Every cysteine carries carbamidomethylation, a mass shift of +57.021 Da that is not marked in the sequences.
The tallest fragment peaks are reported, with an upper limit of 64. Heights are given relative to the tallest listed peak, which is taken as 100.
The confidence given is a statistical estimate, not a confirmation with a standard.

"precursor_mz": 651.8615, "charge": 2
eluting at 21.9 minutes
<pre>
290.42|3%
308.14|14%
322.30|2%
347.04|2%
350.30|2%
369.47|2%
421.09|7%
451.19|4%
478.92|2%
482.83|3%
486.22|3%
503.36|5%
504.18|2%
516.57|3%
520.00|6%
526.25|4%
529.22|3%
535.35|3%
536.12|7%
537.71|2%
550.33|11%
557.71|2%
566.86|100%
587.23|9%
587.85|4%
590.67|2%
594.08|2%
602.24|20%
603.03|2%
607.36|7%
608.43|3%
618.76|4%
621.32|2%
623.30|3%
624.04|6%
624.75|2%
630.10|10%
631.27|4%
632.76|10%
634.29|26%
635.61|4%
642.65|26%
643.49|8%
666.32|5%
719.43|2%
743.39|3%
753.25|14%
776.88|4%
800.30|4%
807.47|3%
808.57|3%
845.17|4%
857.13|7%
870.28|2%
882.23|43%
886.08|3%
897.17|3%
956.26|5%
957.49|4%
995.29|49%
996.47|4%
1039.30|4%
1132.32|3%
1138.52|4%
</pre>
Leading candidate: VAHLESYGVTVK (near certain)
PTMs: none
Chemical formula: C59H95N15O18
Precursor error: +8.1 ppm
Matched intensity: 63%
Source protein: 3-oxoacyl-[acyl-carrier-protein] reductase (C8U37_10975, A0A2T5IKF3)
Residues: 45-56
Protein's organism: Trichococcus patagoniensis
Order not fixed by the main ion series: T10-K12
What each peak is: y10^2 566.86, y9 995.29, y8 882.23, p-18^2 642.65, y11^2 602.24, b3 308.14, y7 753.25, b5 550.33, b4 421.09, b8 857.13, b9 956.26, y6 666.32, y5 503.36, b7 800.30, b11-18 1138.52, y9 iso1 996.47, b10-18 1039.30, y10 1132.32, y5-17 486.22, y3 347.04

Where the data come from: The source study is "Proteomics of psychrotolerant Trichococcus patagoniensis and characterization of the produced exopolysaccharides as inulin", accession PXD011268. Origin (species): Trichococcus patagoniensis. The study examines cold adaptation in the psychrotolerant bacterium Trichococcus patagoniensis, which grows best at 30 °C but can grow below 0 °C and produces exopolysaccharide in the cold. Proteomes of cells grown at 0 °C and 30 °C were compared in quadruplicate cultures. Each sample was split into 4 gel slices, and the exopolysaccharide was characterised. Recorded for this sample: strain: DSM 18806T; material: cells; treatment: growth at 0 °C; extract: French press lysate, in-gel tryptic digest; fraction: gel slice d. The enzyme used for digestion was trypsin. Mass spectrometer: LTQ Orbitrap. Fragmentation method: CID. Fragments were measured at unit resolution, so match them within 0.5 m/z.